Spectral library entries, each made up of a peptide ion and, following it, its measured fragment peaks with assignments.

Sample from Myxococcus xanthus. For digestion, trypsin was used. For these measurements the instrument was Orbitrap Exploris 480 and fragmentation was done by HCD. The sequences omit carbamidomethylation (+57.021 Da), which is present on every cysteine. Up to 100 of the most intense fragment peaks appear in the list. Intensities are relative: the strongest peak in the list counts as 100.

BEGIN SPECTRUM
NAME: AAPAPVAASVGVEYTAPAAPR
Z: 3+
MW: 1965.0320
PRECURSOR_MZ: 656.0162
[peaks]
255.145;7.9% <y2-NH3>
256.152;33.2% <y5++>
265.117;3.5%
266.151;1.2% <internal-PAP>
268.165;6.4% <internal-APV>
272.171;7.1% <y2>
275.104;2.6%
283.178;1.5% <a4>
286.139;3.6% <internal-GVE>
291.673;3.0% <y6++>
311.169;3.3% <b4>
315.164;1.6% <internal-ASVG>
315.206;1.2%
326.182;1.2% <y3-NH3>
339.203;2.5% <internal-APVA>
343.208;7.6% <y3>
358.137;3.9%
365.221;1.8% <internal-PAPV>
376.152;3.7%
385.210;1.3% <internal-VGVE>
399.211;1.4%
405.196;1.2%
408.224;1.3% <b5>
414.247;13.5% <y4>
426.238;1.2% <internal-PVAAS>
436.256;1.9% <internal-PAPVA>
448.230;1.0%
454.228;1.1%
462.240;3.5%
485.920;8.6%
486.254;8.8%
494.276;3.0% <y5-NH3>
507.292;2.3% <b6>
511.298;100.0% <y5>
512.205;1.1%
518.277;3.1%
532.237;1.3%
532.616;2.9%
541.949;32.4%
542.181;1.5%
546.624;1.2%
557.287;1.6% <y11-H2O++>
560.281;2.9%
564.967;1.2%
565.314;1.3% <y6-NH3>
574.301;13.3%
582.336;23.9% <y6>
588.811;3.5%
597.988;6.2%
603.277;1.5%
607.322;21.2% <y12-NH3++>
625.304;1.6%
631.002;22.6%
643.338;2.7%
659.346;1.9% <y13++>
677.689;17.0%
683.384;24.7% <y7>
683.692;7.5%
684.377;8.5%
692.855;15.4%
701.384;2.5%
710.712;5.0%
714.379;1.3%
719.366;2.1%
728.375;48.8%
735.718;6.0%
776.905;3.4%
798.422;6.1%
803.411;1.5%
803.917;1.8%
810.429;1.8%
812.420;94.5%
827.396;1.2%
828.432;3.1% <y17++>
846.447;18.5% <y8>
860.419;1.1%
896.481;2.9%
910.481;19.9%
940.477;2.6%
945.999;11.7%
957.476;3.6% <y9-H2O>
975.490;12.9% <y9>
981.522;6.4%
1016.031;15.8%
1025.036;4.4%
1039.549;3.4%
1065.562;1.9%
1074.554;3.0% <y10>
1103.080;5.3%
1113.571;1.4% <y11-H2O>
1131.573;5.6% <y11>
1148.609;1.2%
1152.625;1.6%
1176.611;6.4%
1217.133;1.1%
1230.669;1.1%
1384.735;1.3%
1455.731;1.7% <b16>
END SPECTRUM
Estimated confidence: secure

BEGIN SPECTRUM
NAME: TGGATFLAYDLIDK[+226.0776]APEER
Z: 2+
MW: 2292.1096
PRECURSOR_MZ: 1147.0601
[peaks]
259.141;2.3% <a4>
269.124;4.5% <b4-H2O>
287.099;2.0%
287.134;11.6% <b4>
299.173;2.4%
304.161;13.1% <y2>
310.159;6.6%
345.153;2.0%
352.161;4.0%
362.211;4.2% <internal-TFL>
370.170;10.1% <b5-H2O>
388.185;7.6% <b5>
389.182;2.9%
438.240;2.2%
446.203;2.6%
472.215;4.2%
473.211;3.6%
488.309;2.5%
489.251;3.2%
499.234;7.5%
507.259;5.5% <a6>
517.241;30.8% <b6-H2O>
529.282;3.2%
530.257;100.0% <y4>
535.252;15.4% <b6>
543.270;2.5%
547.290;4.1%
560.304;2.3%
585.308;2.5%
586.296;3.1%
588.280;3.4%
600.320;3.7%
601.294;52.8% <y5>
603.312;4.2%
606.295;2.8%
612.315;6.7%
618.322;2.9%
620.339;6.8% <a7>
630.322;23.6% <b7-H2O>
648.335;15.8% <b7>
657.344;2.9%
659.369;2.8%
668.745;2.2%
674.345;2.7%
675.352;3.0%
683.352;4.9%
691.379;3.1% <a8>
701.362;25.0% <b8-H2O>
719.372;18.2% <b8>
775.404;2.9%
788.419;4.7%
812.400;2.3%
837.884;2.3%
864.429;6.3% <b9-H2O>
882.431;9.9% <b9>
887.491;3.6%
888.493;8.5%
937.485;3.0%
955.467;32.8% <y6>
974.494;2.2%
979.444;2.2% <b10-H2O>
997.464;12.1% <b10>
1001.583;2.7%
1003.473;2.1%
1070.495;52.2% <y7>
1092.542;5.8% <b11-H2O>
1093.523;5.2%
1110.538;9.7% <b11>
1111.556;5.8%
1112.541;3.0%
1115.537;3.0%
1126.546;2.8%
1138.567;7.2%
1183.576;32.3% <y8>
1205.619;4.6% <b12-H2O>
1223.625;5.5% <b12>
1249.602;2.7%
1270.645;2.8%
1285.715;4.6%
1296.667;25.9% <y9>
1341.643;3.3%
1342.653;3.8%
1343.686;4.1%
1399.699;2.7%
1411.692;48.2% <y10>
1413.666;11.6%
1422.674;2.7%
1477.651;3.0%
1556.713;3.2%
1574.754;68.1% <y11>
1645.794;68.4% <y12>
1693.828;3.8%
1745.857;5.5% <b15-H2O>
1758.881;32.4% <y13>
1763.902;4.4%
1764.872;5.7%
1905.921;11.2% <y14>
1907.963;4.8%
2006.963;3.6%
2008.002;6.0%
END SPECTRUM
Estimated confidence: probable

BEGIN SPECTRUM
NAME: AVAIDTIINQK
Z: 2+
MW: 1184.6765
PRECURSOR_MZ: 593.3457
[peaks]
250.126;12.3%
251.151;6.8%
256.094;9.3%
257.161;9.7% <y2-H2O>
258.109;14.6%
258.145;18.4% <y2-NH3>
267.150;7.1%
274.102;9.7%
275.171;16.4% <y2>
277.118;49.6%
282.181;12.7%
285.010;9.7%
298.103;7.1%
300.154;11.9% <internal-AID>
310.159;6.9%
312.154;10.5% <internal-IDT-H2O>
315.128;13.1%
316.114;9.4%
327.130;8.9%
327.240;7.5%
330.166;12.5% <internal-IDT>
333.193;5.3%
337.161;6.6%
345.141;7.2%
346.208;30.5%
355.069;35.5%
372.188;9.7% <y3-NH3>
380.213;5.7%
383.191;7.0%
387.189;8.1%
389.215;34.8% <y3>
392.144;33.9%
401.204;6.2% <internal-AIDT>
403.146;4.8%
414.212;16.4%
430.235;5.7%
443.250;7.1% <internal-IDTI>
458.227;7.0%
463.184;6.3%
465.254;7.2%
483.267;57.0%
484.276;11.1%
485.261;12.4%
486.286;9.3%
496.276;7.2%
500.272;5.1%
502.297;30.7% <y4>
513.194;10.3%
513.282;5.3%
514.286;7.1%
531.207;7.1%
544.780;7.5%
557.295;5.9%
569.317;7.9%
584.315;12.7%
584.831;5.9% <prec-NH3++>
596.350;35.1%
612.326;5.1%
613.315;8.8%
615.380;12.4% <y5>
622.835;15.9%
644.294;8.1%
658.348;11.8%
658.859;7.1%
661.341;10.9%
684.336;10.3%
685.356;8.9%
704.316;15.2%
705.332;7.4%
712.376;7.0%
716.431;26.4% <y6>
742.395;6.3%
751.385;11.8%
759.414;100.0%
774.386;5.7%
783.417;6.0%
789.310;6.8%
803.407;7.6%
805.447;18.7%
807.319;7.1%
813.451;8.6% <y7-H2O>
814.435;7.9% <y7-NH3>
826.438;4.7%
831.455;90.2% <y7>
851.377;12.2%
852.407;6.5%
858.482;61.8%
887.467;4.8%
899.457;5.9%
944.539;37.3% <y8>
969.483;5.4%
970.503;7.8%
971.568;34.7%
998.512;7.3%
1001.546;6.1%
1015.579;68.7% <y9>
1085.507;6.8%
1087.577;6.0%
1100.610;14.7%
1187.649;17.6%
END SPECTRUM
Estimated confidence: secure

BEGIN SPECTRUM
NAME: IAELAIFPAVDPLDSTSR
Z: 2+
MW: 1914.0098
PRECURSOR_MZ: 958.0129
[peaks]
260.106;7.5%
262.104;1.6%
298.213;4.3% <internal-LAI>
309.130;3.6%
310.160;1.8%
314.172;21.4% <b3>
332.199;2.8% <internal-AIF>
340.188;1.8%
357.215;1.5%
369.250;3.7%
385.209;22.7% <internal-AELA>
391.149;1.8% <internal-DSTS>
399.263;1.9% <a4>
409.246;2.1% <b4-H2O>
427.255;9.3% <b4>
445.281;3.7% <internal-LAIF>
450.231;7.1% <y4>
453.269;3.5%
461.243;2.7%
470.300;7.2% <a5>
480.284;2.6% <b5-H2O>
482.334;1.7%
498.293;34.1% <b5>
498.386;1.7%
516.321;1.8%
532.276;4.3%
556.313;1.5%
566.358;2.7%
574.323;3.2%
579.294;3.6% <y11++>
583.381;2.2% <a6>
600.344;4.9%
606.322;2.6%
611.379;9.2% <b6>
617.368;2.9%
645.362;14.9%
652.829;3.2% <y12++>
687.413;1.6%
702.383;1.5%
758.452;4.6% <b7>
763.356;1.9%
775.395;37.1% <y7>
775.578;1.6%
797.855;1.7%
805.395;2.1%
807.427;1.7%
828.410;1.6%
831.422;1.6%
875.474;3.2%
885.445;1.7%
890.418;7.1% <y8>
902.453;2.0%
922.460;1.5%
946.518;1.8%
952.490;1.5%
984.458;1.8%
989.486;5.6% <y9>
990.504;1.5%
1012.497;1.7%
1031.492;1.4%
1053.483;2.4%
1055.480;2.2%
1060.517;5.0%
1061.534;2.0%
1077.549;1.5%
1112.560;2.0%
1126.528;1.5%
1133.540;1.5%
1139.571;1.8% <y11-H2O>
1142.545;1.4%
1148.606;3.2%
1154.551;3.3%
1157.057;2.4%
1157.580;100.0% <y11>
1159.600;3.1%
1160.559;1.5%
1211.630;3.3%
1224.613;1.6%
1225.591;3.3%
1238.669;1.9%
1264.580;2.1%
1271.613;3.7%
1286.657;1.9%
1287.641;1.7%
1289.582;1.8%
1299.624;2.1%
1304.650;54.2% <y12>
1306.674;2.2%
1308.126;2.8%
1310.681;1.7%
1324.649;2.4%
1385.635;1.4%
1417.736;20.8% <y13>
1419.712;1.4%
1464.645;2.1%
1488.773;9.2% <y14>
1519.758;1.6%
1520.770;4.6%
1563.745;1.4%
1605.854;3.2%
END SPECTRUM
Estimated confidence: secure